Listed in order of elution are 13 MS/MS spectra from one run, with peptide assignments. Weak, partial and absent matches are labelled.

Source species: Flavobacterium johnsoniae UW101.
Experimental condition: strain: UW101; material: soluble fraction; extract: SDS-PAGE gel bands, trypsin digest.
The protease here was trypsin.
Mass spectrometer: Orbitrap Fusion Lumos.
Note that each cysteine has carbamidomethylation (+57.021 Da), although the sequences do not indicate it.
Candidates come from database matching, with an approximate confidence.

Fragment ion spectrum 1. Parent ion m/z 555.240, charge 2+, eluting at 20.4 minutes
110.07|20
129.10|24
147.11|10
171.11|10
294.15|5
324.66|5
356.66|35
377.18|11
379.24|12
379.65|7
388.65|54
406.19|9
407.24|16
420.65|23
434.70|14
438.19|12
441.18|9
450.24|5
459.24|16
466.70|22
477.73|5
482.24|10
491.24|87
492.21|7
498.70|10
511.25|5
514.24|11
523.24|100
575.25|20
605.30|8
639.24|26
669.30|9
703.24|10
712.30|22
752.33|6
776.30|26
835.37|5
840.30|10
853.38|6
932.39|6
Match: LGVHM(+15.99)DMM(+31.99)K 0.45; LGVHM(+15.99)DM(+31.99)MK 0.40
Protein: 4-hydroxyphenylpyruvate dioxygenase (Fjoh_0729, A5FM06)
Location: 308-316
Interpreted peaks, assuming the first: 110.07: H immonium, 129.10: y1-H2O, 147.11: y1, 171.11: b2, 379.24: a4, 388.65: y6-CH4SO++, 407.24: b4, 420.65: y6++, 441.18: y3, 466.70: y8-CH4SO++, 498.70: y8++, 523.24: precursor-CH4SO++, 605.30: b6-CH4SO, 639.24: y5-CH4SO, 669.30: b6, 703.24: y5, 776.30: y6-CH4SO, 840.30: y6, 932.39: y8-CH4SO

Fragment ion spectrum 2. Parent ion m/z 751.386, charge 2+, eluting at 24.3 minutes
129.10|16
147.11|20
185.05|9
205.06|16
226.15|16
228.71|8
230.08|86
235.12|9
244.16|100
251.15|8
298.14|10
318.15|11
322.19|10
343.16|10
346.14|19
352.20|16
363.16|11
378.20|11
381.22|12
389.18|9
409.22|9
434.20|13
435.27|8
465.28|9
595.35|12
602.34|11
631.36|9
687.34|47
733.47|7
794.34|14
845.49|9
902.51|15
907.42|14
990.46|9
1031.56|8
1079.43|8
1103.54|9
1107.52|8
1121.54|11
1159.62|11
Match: N(+0.98)NIEQGHITLHPK 0.65; NN(+0.98)IEQGHITLHPK 0.35
Protein: Homogentisate 1,2-dioxygenase (Fjoh_0728, A5FM05)
Location: 320-332
Interpreted peaks, assuming the first: 129.10: y1-H2O, 147.11: y1, 226.15: y2-H2O, 230.08: b2, 235.12: internal HP, 244.16: y2, 251.15: internal HI, 343.16: b3, 352.20: internal HIT, 381.22: y3, 409.22: internal GHIT, 465.28: internal HITL, 595.35: y5, 794.34: b7, 845.49: y7, 902.51: y8, 907.42: b8, 990.46: b9-H2O, 1103.54: b10-H2O, 1121.54: b10, 1159.62: y10

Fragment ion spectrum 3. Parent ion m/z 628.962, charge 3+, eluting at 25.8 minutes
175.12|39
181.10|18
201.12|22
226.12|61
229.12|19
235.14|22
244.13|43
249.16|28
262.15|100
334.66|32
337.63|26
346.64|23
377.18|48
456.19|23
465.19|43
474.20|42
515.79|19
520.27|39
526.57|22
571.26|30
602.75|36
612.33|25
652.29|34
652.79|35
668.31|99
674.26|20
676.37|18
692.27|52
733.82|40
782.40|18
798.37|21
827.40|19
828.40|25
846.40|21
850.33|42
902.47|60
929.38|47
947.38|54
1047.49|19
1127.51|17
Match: no confident match

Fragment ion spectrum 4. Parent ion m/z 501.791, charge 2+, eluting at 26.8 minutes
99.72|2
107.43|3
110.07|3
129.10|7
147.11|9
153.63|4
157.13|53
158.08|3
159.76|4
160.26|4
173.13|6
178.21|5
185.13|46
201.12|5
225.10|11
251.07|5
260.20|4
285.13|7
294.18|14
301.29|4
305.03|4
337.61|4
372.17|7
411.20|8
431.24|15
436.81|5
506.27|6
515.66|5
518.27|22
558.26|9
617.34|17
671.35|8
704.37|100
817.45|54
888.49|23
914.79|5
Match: LAISVSHFK selected as M+1 0.99
Modifications: none
Monoisotopic mass: 1000.5706 Da
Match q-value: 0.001
Protein: TonB-dependent receptor (Fjoh_3901, A5FD15)
Location: 293-301
Order not shown by the fragments: none
Interpreted peaks: 110.07: H immonium, 129.10: y1-H2O, 147.11: y1, 157.13: a2, 173.13: internal IS-CO, 185.13: b2, 201.12: internal IS, 225.10: internal SH, 285.13: internal HF, 294.18: y2, 372.17: internal SHF, 411.20: internal SVSH, 431.24: y3, 518.27: y4, 617.34: y5, 704.37: y6, 817.45: y7, 888.49: y8

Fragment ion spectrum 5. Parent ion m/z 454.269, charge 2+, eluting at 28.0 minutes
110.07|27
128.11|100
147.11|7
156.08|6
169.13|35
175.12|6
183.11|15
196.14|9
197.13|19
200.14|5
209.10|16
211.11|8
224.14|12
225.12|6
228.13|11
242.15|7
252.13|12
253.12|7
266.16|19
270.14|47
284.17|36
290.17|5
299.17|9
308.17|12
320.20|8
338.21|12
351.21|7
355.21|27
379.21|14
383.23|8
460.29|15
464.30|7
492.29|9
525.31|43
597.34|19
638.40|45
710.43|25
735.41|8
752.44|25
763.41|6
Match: (+42.01)-INLAVAHK 0.80
Interpreted peaks: 110.07: H immonium, 128.11: a1, 147.11: y1, 200.14: internal NL-CO, 209.10: internal AH, 228.13: internal NL, 242.15: a2, 252.13: b2-H2O, 253.12: b2-NH3, 266.16: y2-H2O, 270.14: b2, 284.17: y2, 308.17: internal VAH, 355.21: y3, 379.21: internal AVAH, 383.23: b3, 525.31: y5, 638.40: y6, 735.41: y7-NH3, 752.44: y7

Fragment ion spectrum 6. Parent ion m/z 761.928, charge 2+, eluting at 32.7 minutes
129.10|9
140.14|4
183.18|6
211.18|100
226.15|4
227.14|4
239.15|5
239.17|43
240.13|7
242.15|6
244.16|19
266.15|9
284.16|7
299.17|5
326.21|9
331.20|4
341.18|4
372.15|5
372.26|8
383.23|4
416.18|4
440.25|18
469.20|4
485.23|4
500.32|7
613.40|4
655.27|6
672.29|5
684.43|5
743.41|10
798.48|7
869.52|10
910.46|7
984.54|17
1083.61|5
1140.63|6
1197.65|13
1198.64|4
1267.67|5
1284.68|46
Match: (+26.02)-VLSGGVDANALQKPK 0.80
Interpreted peaks: 129.10: y1-H2O, 211.18: a2, 226.15: y2-H2O, 227.14: y2-NH3, 239.17: b2, 242.15: internal LQ, 244.16: y2, 299.17: internal NAL, 326.21: b3, 372.15: internal DANA, 372.26: y3, 383.23: b4, 440.25: b5, 500.32: y4, 613.40: y5, 684.43: y6, 798.48: y7, 869.52: y8, 910.46: b10, 984.54: y9, 1083.61: y10, 1140.63: y11, 1197.65: y12, 1267.67: y13-NH3, 1284.68: y13

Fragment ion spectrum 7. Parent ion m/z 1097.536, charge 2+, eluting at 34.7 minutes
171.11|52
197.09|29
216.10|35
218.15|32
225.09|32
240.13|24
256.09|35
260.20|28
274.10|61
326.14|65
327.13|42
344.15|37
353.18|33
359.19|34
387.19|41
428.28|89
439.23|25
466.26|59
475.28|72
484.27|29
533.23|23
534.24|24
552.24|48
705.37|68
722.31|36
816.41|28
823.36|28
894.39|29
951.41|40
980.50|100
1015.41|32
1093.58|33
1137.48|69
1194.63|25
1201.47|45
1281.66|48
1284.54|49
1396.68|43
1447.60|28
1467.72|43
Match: (+42.01)-AEKLNEADSTIFQTESQLK 0.60; AEK(+42.01)LNEADSTIFQTESQLK 0.20
Protein: Chaperone protein DnaK (dnaK, A5FGL1)
Location: 527-545
Interpreted peaks, assuming the first: 225.09: b2-H2O, 256.09: internal ADS-H2O, 260.20: y2, 274.10: internal ADS, 353.18: b3-H2O, 466.26: b4-H2O, 475.28: y4, 484.27: b4, 705.37: y6, 816.41: y7-NH3, 980.50: y8, 1093.58: y9, 1194.63: y10, 1281.66: y11, 1396.68: y12, 1467.72: y13

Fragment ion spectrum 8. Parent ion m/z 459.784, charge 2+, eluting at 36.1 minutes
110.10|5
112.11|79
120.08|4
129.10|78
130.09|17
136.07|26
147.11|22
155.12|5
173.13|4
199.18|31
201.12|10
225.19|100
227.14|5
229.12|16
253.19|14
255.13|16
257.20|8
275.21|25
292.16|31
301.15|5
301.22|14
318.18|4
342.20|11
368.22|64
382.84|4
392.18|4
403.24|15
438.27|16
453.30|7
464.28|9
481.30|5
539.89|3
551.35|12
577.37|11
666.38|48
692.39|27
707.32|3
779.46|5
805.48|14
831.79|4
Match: (+26.02)-LLDLYKK 0.65
Interpreted peaks: 112.11: a1, 129.10: y1-H2O, 130.09: y1-NH3, 136.07: Y immonium, 147.11: y1, 201.12: internal LD-CO, 225.19: a2, 229.12: internal LD, 253.19: b2, 257.20: y2-H2O, 275.21: y2, 292.16: internal YK, 342.20: internal LDL, 368.22: b3, 392.18: internal DLY, 438.27: y3, 453.30: a4, 481.30: b4, 551.35: y4, 666.38: y5, 779.46: y6

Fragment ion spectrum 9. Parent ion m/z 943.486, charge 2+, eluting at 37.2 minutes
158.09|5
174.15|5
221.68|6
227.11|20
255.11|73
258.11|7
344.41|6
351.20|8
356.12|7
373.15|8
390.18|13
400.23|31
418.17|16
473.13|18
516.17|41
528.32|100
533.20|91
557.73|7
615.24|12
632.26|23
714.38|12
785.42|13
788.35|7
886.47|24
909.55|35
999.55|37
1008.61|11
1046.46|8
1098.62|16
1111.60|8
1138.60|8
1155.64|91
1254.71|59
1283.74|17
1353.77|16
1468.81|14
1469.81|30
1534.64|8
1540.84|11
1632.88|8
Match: (+26.02)-NNYDVVGVITAADKPAGR 0.70
Interpreted peaks: 158.09: y1-NH3, 227.11: a2, 255.11: b2, 258.11: internal AAD, 390.18: a3, 400.23: y4, 418.17: b3, 516.17: b4-NH3, 528.32: y5, 533.20: b4, 615.24: b5-NH3, 632.26: b5, 714.38: y7, 785.42: y8, 788.35: b7, 886.47: y9, 999.55: y10, 1098.62: y11, 1155.64: y12, 1254.71: y13, 1353.77: y14, 1468.81: y15

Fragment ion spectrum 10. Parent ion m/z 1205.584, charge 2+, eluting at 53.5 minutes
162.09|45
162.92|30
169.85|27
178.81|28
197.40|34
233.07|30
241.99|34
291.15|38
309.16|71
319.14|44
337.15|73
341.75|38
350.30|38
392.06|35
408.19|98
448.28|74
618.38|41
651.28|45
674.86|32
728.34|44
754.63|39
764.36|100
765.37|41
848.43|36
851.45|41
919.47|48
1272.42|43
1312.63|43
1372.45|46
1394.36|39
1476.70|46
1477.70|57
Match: (+42.01)-FFAENLGILDNNTADDAVTTVK 0.40
Interpreted peaks: 162.09: a1, 309.16: a2, 319.14: b2-H2O, 337.15: b2, 408.19: b3, 448.28: y4, 618.38: y6, 651.28: b5, 764.36: b6, 848.43: y8, 919.47: y9, 1476.70: y14, 1477.70: y14 isotope

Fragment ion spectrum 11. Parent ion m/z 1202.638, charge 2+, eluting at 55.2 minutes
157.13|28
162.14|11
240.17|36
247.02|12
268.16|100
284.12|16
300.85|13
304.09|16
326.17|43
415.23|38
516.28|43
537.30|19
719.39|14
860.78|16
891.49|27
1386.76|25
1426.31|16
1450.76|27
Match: (+26.02)-IQFTPDLLPADVIGTM(+15.99)IYNIK 0.40
Interpreted peaks: 240.17: a2, 268.16: b2, 284.12: internal PAD, 326.17: internal PDL, 415.23: b3, 516.28: b4, 537.30: y4, 891.49: y8-CH4SO, 1386.76: y13-CH4SO, 1450.76: y13

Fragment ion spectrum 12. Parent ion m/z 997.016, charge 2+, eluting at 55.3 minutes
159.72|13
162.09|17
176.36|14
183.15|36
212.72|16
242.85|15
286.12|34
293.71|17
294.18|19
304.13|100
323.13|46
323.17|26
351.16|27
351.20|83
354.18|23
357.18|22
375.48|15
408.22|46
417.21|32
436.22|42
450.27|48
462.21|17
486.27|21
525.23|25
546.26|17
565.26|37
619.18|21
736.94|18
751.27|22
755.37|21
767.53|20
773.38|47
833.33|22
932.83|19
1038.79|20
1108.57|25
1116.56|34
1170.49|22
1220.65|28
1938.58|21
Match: (+42.01)-FNIENLLSAGVTNQVFGK 0.40
Interpreted peaks: 162.09: a1, 286.12: b2-H2O, 304.13: b2, 351.20: y3, 357.18: internal NIE, 417.21: b3, 450.27: y4, 546.26: b4, 755.37: b6-H2O, 773.38: b6, 1220.65: y12

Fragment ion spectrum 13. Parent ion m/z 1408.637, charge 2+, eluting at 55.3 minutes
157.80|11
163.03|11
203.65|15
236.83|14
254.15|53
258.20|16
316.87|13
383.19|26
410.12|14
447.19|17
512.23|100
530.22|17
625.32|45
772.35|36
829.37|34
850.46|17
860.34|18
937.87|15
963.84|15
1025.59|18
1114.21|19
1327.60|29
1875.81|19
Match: (+26.02)-VQEELM(+15.99)GIPSFDTPDFSELFSEEK 0.40
Interpreted peaks: 254.15: b2, 383.19: b3, 447.19: internal ELM(+15.99)G, 512.23: b4, 625.32: b5, 772.35: b6, 829.37: b7, 1327.60: y11